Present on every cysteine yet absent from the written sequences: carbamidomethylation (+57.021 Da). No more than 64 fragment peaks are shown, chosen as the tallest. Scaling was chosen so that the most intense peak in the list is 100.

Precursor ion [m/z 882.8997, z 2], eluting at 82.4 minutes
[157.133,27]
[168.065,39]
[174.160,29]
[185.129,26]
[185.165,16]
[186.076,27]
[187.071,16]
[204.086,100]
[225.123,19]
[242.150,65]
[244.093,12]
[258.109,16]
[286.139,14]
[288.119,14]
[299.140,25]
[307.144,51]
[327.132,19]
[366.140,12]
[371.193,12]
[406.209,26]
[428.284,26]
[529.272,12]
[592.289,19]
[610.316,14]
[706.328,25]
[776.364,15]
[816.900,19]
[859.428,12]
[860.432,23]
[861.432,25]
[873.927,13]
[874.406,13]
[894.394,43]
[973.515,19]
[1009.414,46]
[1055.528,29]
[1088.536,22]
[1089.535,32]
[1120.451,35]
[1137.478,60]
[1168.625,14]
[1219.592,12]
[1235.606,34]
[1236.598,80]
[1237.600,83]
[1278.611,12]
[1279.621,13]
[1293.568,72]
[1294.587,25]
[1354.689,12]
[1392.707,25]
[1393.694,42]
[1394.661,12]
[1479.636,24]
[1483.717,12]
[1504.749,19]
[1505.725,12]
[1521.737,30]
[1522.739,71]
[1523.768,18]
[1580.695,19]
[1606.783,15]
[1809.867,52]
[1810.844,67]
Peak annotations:
307.144 y2
406.209 y3
592.289 y4
706.328 y5
894.394 y7
1009.414 y8
1137.478 y9
1293.568 y11
1479.636 y13
1580.695 y14
185.129 b2
1120.451 y9-NH3
610.316 b7-H2O
157.133 a2
874.406 p-NH3++
244.093 GEG internal
286.139 EGV internal
288.119 TGE internal
Call: ALTGEGVQDGMNWVCK, 99%
Chemical formula: C74H117N21O25S2; Monoisotopic mass: 1763.7971 Da; Mass error: -6.9 ppm; Intensity explained: 29%; Cleavages seen: 10 of 15; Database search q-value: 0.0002; Peptide ends: one end was not made by the enzyme; Stretches of unproven order: A1-L2, G4-E5, G6-V7, G10-M11, C15-K16

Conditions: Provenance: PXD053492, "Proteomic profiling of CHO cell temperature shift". Origin (species): Cricetulus griseus. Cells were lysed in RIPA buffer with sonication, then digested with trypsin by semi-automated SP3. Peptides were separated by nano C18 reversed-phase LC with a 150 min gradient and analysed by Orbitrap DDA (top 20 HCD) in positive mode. Digested with trypsin. How were the spectra acquired? On Orbitrap Eclipse, using HCD.